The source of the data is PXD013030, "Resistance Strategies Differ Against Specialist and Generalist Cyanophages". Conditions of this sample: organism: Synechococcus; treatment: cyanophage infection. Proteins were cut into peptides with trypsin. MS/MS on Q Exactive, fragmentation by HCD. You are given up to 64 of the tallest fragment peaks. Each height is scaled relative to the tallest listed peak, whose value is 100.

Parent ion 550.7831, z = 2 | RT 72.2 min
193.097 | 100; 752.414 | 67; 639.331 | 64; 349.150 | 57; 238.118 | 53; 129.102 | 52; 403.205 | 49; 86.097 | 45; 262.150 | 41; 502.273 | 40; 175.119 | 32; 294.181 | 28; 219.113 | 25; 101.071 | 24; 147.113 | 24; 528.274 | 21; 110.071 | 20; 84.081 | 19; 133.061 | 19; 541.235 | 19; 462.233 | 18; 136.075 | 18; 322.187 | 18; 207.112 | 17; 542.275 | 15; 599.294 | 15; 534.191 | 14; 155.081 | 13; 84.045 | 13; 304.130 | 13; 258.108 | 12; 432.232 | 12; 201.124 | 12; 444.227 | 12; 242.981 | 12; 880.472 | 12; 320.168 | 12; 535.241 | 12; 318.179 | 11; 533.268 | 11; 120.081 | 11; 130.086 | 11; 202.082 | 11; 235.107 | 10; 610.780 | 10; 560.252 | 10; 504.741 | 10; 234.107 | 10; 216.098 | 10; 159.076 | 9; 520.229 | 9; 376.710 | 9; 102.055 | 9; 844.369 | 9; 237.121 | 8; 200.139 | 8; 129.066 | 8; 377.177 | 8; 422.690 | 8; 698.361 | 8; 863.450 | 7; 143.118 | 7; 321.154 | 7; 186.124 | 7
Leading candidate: (+57.02)-YQLHVGGNR
Confidence in the match: 0.85
Modifications: carbamidomethylation on the N-terminus | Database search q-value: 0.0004
Peak labels: 84.045: Imm-Q-NH3; 86.097: Imm-L/I; 101.071: Imm-Q; 110.071: Imm-H; 136.075: Imm-Y; 175.119: y1; 193.097: a1; 320.168: y6^2; 321.154: a2; 349.150: b2; 376.710: y7^2; 403.205: y4; 432.232: y8-NH3^2; 444.227: b3-H2O; 462.233: b3; 502.273: y5; 599.294: b4; 639.331: y6; 698.361: b5; 752.414: y7; 863.450: y8-NH3; 880.472: y8